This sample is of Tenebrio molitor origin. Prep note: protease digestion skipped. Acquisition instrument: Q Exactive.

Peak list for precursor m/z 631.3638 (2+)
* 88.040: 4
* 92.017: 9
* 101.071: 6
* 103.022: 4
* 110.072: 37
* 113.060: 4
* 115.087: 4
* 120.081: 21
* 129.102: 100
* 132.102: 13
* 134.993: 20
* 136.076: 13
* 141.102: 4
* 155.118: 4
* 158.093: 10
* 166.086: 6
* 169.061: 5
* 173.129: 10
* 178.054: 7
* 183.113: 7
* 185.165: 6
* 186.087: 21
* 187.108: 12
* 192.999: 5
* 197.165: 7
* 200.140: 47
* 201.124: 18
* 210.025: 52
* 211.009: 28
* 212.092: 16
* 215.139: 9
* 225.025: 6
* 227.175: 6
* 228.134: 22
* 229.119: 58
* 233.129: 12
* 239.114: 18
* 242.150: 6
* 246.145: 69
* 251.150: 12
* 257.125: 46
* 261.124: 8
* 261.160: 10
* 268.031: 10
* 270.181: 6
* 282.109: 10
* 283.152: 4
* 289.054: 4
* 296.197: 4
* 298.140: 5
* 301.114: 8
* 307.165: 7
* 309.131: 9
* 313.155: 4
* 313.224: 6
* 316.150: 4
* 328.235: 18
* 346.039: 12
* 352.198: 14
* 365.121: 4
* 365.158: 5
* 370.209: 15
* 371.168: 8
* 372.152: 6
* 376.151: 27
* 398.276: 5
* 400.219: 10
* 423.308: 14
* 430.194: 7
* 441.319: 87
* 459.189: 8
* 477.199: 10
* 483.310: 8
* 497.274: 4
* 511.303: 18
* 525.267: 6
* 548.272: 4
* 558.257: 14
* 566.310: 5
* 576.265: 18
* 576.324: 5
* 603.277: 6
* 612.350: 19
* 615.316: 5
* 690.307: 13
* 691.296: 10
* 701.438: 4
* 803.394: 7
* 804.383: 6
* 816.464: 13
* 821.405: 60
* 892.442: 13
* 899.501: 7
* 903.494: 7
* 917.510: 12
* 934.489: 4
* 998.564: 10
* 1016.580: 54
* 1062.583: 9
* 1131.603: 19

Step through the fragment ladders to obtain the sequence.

The uncharged mass of the precursor at m/z 631.3638 (2+) is 1260.713 Da.

Start at 19.018 (water plus a proton) and follow the y series from the C-terminus:
y1 132.102: +113.084 = L/I
y2 246.145: +114.043 = N
y? 821.405: +575.260 = unidentified residues
y? 934.489: +113.084 = L/I
y? 1062.583: +128.094 = K
Whole peptide (MH+) minus the last y ion: 199.14 = maybe A + K; order not shown

b ions in order from the N-terminus, measured from a proton (1.007):
b2 200.140: +199.133 = maybe A + K; order not shown
b3 328.235: +128.095 = K
b4 441.319: +113.084 = L/I
b6 701.438: +260.119 = maybe L/I + M(+15.99), or P + Y; order not shown
b7 816.464: +115.026 = D
b8 917.510: +101.046 = T
b9 1016.580: +99.070 = V
Last b ion to whole peptide (MH+, less water): 227.13 = maybe A + R, or L/I + N, or Q + V; order not shown

Sequence with mass gaps: (199.133 Da)KL(260.119 Da)DTVNL. L is written for L/I.

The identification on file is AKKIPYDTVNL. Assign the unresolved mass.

199.133: AK, 199.132 by calculation
260.119: PY, 260.116 by calculation
Calculated mass 1260.708 Da; observed 1260.713 Da.

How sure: confident, 99%
Assigned peaks:
132.102 → y1
246.145 → y2
821.405 → y7
934.489 → y8
1062.583 → y9
200.140 → b2
328.235 → b3
441.319 → b4
701.438 → b6
816.464 → b7
917.510 → b8
1016.580 → b9
228.134 → y2-H2O
229.119 → y2-NH3
803.394 → y7-H2O
804.383 → y7-NH3
183.113 → b2-NH3
423.308 → b4-H2O
400.219 → b7-NH3++
899.501 → b8-H2O
998.564 → b9-H2O
298.140 → internal DTV-H2O
316.150 → internal DTV
376.151 → internal PYD
430.194 → internal DTVN
477.199 → internal PYDT
576.265 → internal PYDTV
690.307 → internal PYDTVN
88.040 → imm D
136.076 → imm Y